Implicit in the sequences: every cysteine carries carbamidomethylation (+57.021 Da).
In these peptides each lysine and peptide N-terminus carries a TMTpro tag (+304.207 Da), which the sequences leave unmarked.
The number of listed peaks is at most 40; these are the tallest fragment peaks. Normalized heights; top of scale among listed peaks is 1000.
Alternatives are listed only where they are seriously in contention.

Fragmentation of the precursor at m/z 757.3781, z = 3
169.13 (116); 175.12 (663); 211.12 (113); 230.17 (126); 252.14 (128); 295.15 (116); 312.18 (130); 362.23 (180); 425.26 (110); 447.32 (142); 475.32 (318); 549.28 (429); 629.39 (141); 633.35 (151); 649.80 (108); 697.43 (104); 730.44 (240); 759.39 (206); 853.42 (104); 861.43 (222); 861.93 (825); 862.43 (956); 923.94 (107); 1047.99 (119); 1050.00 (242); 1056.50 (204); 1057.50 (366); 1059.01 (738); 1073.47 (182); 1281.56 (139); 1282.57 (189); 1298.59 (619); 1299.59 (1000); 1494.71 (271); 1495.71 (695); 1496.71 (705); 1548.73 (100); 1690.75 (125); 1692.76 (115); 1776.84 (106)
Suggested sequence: EDARPVPQGSCQSELHR
Assignment confidence: 90%
PTMs: only the fixed ones
Elemental formula: C87[13C]7H153N29[15N]2O32S
Precursor mass error: -3.1 ppm
Share of listed intensity explained: 29%
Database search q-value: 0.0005
Protein match: Insulin-like growth factor-binding protein 4 (IGFBP4, P22692)
Residues: 164-180
Taxon: Homo sapiens
Precursor neutral mass: 2269.112 Da
Order taken from the database: E1-D2, A3-R4, P5-V6, P7-Q8, G9-E14
Peak assignments: y1 = 175.12 | y2-17 = 295.15 | y2 = 312.18 | y3 = 425.26 | b2 = 549.28 | y11^2+ = 649.80 | b4-17 = 759.39 | y15^2+ = 861.43 | y9 = 1073.47 | y11-17 = 1281.56 | y11-17 13C = 1282.57 | y11 = 1298.59 | y13 = 1494.71

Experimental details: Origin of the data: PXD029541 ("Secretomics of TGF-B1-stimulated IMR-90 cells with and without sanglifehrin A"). The biological material was derived from Homo sapiens. Sample details: strain: IMR-90; material: lung fibroblast culture supernatant (secretome); method: TMT multiplexed, Orbitrap Fusion Lumos; extract: tryptic peptides. Digestion was done with trypsin.